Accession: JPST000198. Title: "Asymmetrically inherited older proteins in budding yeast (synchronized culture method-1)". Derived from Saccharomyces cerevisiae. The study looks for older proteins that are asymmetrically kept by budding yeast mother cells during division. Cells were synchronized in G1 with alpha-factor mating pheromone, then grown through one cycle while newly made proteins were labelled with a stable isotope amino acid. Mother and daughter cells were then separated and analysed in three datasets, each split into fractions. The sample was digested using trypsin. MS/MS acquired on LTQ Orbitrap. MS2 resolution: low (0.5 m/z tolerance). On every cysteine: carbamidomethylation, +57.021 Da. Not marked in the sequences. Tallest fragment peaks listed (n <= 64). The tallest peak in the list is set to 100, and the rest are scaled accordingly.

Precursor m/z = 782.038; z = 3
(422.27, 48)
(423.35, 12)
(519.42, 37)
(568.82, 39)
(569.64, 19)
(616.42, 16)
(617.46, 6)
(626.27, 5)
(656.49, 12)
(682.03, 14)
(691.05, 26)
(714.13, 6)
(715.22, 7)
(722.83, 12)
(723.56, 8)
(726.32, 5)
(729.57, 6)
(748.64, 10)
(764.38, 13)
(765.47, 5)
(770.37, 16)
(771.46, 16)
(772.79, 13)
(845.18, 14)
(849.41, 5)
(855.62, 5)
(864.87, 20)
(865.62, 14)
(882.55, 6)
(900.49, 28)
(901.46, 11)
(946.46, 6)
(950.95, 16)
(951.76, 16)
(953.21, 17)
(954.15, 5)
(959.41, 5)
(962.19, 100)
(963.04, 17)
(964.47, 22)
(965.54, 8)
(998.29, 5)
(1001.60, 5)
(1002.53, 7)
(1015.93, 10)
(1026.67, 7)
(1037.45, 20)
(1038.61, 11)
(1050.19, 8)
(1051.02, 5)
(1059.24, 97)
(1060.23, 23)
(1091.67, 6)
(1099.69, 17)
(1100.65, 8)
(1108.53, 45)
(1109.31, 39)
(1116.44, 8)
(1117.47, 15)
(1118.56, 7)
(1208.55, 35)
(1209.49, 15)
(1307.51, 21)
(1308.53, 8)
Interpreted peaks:
* 422.27 = a4
* 568.82 = y10 2+
* 519.42 = y9 2+
* 1208.55 = b11
* 900.49 = y8
* 691.05 = y12 2+
* 964.47 = b9
* 1307.51 = b12
* 1037.45 = y9
* 1209.49 = b11 isotope
* 845.18 = b15 2+
* 722.83 = b13 2+
* 656.49 = y6
* 1038.61 = y9 isotope
* 748.64 = y13 2+
* 965.54 = b9 isotope
* 1308.53 = b12 isotope
* 946.46 = b9-H2O
* 626.27 = y11 2+
* 959.41 = b17 2+
* 849.41 = b8
Shortlist:
#1 K(+6)VSEGDNLDEDVHEDLDAGFK(+6): very strong, 99%
Monoisotopic mass: 2343.0905 Da
Bond coverage: 8 of 20
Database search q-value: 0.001
Source protein: ATP-dependent RNA helicase DRS1 (DRS1, P32892)
Protein positions: 52-72
Observed mass: 2343.092 Da